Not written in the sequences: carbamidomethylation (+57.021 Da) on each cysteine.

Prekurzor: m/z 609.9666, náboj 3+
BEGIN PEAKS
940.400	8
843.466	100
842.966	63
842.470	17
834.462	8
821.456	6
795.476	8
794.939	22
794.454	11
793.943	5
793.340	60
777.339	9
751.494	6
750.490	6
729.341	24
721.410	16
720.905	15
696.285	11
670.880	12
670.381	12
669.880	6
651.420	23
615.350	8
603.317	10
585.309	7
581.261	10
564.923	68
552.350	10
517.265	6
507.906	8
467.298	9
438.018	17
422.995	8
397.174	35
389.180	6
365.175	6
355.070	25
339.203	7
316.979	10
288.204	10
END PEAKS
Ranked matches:
  ITMSLGIATFPDSAM(+15.99)EK 0.90
Chemical formula: C79H130N18O27S2; Calculated mass: 1826.8794 Da; Matched intensity: 25%; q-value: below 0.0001; Neutral mass: 1826.878 Da; Order not fixed by the main ion series: I1-G6, I7-T9, S13-K17
Explained peaks: 793.340 [y7]; 397.174 [y7(2+)]; 729.341 [y7-64]; 696.285 [y6]; 603.317 [b6]; 581.261 [y5]; 940.400 [y8]; 585.309 [b6-18]; 517.265 [y5-64]; 365.175 [y7-64(2+)]
Another precursor seems to contribute: ALKPAAVVPFTPRPPLYPTELR, 4+, precursor 609.10. Ions: 288.204 [y2]; 552.350 [b6]; 615.350 [y5]; 651.420 [b7]; 750.490 [b8]

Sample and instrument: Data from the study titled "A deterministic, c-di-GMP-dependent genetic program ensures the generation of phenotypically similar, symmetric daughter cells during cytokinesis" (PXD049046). Sampled organism(s): Myxococcus xanthus. Enzyme used for proteolysis: trypsin. Fragmentation: HCD; instrument: Orbitrap Exploris 480.